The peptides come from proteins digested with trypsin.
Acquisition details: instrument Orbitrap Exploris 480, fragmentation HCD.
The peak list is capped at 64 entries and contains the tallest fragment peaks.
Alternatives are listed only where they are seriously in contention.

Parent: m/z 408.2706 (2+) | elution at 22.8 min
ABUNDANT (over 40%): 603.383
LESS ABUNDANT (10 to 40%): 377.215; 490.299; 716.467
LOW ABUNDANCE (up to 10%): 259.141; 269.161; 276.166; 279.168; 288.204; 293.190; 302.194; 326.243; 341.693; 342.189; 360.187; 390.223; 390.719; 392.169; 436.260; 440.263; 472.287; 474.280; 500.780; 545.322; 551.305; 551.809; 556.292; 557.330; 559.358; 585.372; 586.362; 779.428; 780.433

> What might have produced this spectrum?
VLLLTTR [0.99]

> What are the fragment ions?
276.166 = y_2 +TR, 377.215 = y_3 +T, 490.299 = y_4 +L, 603.383 = y_5 +L, 302.194 = y_5^2, 716.467 = y_6 +L, 326.243 = b_3 +VLL, 259.141 = y_2-NH3, 360.187 = y_3-NH3, 472.287 = y_4-H2O, 585.372 = y_5-H2O, 586.362 = y_5-NH3, 293.190 = y_5-H2O^2

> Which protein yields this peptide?
Peptidase M54 (MXAN_5623, Q1D0R1), residues 66 to 72.

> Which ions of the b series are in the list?
b3.

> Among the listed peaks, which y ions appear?
y2, y3, y4, y5 and y6.

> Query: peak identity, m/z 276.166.
m/z 276.166 = y_2; the last 2 residues (TR), charge 1+.